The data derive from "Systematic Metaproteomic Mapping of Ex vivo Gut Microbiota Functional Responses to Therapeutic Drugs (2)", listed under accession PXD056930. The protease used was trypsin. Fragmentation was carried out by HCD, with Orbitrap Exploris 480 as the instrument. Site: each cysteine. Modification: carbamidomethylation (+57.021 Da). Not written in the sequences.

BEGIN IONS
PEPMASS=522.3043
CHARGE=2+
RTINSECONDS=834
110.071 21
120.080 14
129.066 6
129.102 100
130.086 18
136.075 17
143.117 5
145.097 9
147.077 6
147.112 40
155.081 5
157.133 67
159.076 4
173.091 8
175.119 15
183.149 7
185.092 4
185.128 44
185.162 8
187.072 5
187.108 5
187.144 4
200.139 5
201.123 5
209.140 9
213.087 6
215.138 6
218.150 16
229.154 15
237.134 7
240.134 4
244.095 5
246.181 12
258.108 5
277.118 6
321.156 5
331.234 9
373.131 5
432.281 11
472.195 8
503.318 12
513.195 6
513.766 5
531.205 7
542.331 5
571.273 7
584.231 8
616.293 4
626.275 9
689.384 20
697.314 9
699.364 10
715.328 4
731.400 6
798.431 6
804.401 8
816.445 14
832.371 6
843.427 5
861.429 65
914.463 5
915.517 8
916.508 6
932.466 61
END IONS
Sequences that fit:
1) KVDGAEVVVK 0.80
Explained peaks: 129.102: y1-18; 130.086: y1-17; 147.112: y1; 229.154: y2-17; 246.181: y2; 699.364: b7; 798.431: b8; 816.445: y8; 915.517: y9